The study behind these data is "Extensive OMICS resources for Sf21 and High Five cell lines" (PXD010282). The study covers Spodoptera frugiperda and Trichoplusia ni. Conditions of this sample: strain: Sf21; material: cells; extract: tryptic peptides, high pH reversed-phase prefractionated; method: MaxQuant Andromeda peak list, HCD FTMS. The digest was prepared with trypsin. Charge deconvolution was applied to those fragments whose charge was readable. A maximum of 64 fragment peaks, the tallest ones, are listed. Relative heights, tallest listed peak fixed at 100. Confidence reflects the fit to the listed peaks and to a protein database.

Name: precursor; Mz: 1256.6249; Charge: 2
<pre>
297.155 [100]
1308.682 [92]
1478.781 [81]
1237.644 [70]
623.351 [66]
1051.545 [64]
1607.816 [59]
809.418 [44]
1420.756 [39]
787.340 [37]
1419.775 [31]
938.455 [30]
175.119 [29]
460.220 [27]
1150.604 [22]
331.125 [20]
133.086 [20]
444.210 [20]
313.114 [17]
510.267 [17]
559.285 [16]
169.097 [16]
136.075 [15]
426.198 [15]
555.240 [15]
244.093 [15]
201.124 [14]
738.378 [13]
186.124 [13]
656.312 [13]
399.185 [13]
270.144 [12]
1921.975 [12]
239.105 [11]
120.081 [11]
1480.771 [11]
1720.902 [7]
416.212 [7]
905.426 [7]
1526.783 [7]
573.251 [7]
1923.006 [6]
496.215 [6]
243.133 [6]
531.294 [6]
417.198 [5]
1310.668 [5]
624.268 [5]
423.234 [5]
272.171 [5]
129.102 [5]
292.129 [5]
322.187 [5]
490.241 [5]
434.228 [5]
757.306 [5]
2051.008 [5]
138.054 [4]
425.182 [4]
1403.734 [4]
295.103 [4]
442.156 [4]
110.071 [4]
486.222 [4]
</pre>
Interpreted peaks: {"y1": 175.119, "y2": 322.187, "y3": 423.234, "y4": 510.267, "y5": 623.351, "y6": 738.378, "y7": 809.418, "y8": 938.455, "y9": 1051.545, "y10": 1150.604, "y11": 1237.644, "y12": 1308.682, "y14": 1478.781, "y15": 1607.816, "y16": 1720.902, "y18": 1921.975, "y19": 2051.008, "b9": 905.426, "y13-H2O": 1403.734, "b3-H2O": 244.093, "b4-H2O": 331.125, "b5-H2O": 444.210, "b6-H2O": 573.251, "int(SL)": 201.124, "int(LE)": 243.133, "int(SSLE)": 417.198, "imm F": 120.081}
Best candidate: SSSSLESNLEGLASVLEADLSTFR, 0.99
Mods: none
Formula: C106H174N28O42
Backbone bonds with an ion: 17 of 23
Residues whose order the peaks leave open: S1-L5, S7-N8, G11-L12